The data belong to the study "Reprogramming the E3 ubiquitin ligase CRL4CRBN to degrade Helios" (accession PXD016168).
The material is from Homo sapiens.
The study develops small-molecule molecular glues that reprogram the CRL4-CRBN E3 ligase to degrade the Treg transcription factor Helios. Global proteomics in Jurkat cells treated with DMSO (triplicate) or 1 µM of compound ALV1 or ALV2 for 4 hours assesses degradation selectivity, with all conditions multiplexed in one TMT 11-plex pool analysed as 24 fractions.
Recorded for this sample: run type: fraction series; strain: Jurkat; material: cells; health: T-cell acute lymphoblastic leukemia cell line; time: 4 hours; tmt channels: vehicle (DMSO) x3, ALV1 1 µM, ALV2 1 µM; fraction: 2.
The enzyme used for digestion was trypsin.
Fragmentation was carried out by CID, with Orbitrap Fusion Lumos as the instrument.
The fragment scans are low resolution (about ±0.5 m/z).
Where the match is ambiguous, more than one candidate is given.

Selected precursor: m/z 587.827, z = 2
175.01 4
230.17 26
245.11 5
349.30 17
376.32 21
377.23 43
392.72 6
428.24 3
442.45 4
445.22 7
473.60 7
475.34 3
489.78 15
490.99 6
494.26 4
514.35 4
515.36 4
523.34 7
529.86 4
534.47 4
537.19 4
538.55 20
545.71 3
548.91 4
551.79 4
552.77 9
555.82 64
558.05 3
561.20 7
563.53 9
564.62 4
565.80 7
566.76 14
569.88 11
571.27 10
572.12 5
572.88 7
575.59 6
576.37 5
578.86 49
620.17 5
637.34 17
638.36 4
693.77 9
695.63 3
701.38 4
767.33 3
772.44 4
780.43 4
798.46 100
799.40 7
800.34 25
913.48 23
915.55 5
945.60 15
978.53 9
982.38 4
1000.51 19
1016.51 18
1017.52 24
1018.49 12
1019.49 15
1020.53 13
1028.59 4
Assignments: 175.01 is y1, 245.11 is y2-NH3, 349.30 is a1, 377.23 is b1, 578.86 is parent-H2O++, 637.34 is b3, 638.36 is b3 isotope, 701.38 is y5, 772.44 is a4, 780.43 is y6-H2O, 798.46 is y6, 799.40 is y6 isotope, 800.34 is b4, 913.48 is b5, 1000.51 is b6
Sequences that fit:
1) (tmt)-FPYYLSR: firm, 99%
Modifications: a TMT 6/10/11-plex tag on the N-terminus | Elemental formula: C55[13C]4H84N11[15N]O13 | Monoisotopic mass: 1173.6385 Da | Bonds covered: 6 of 6 | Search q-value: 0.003 | Measured neutral mass: 1173.639 Da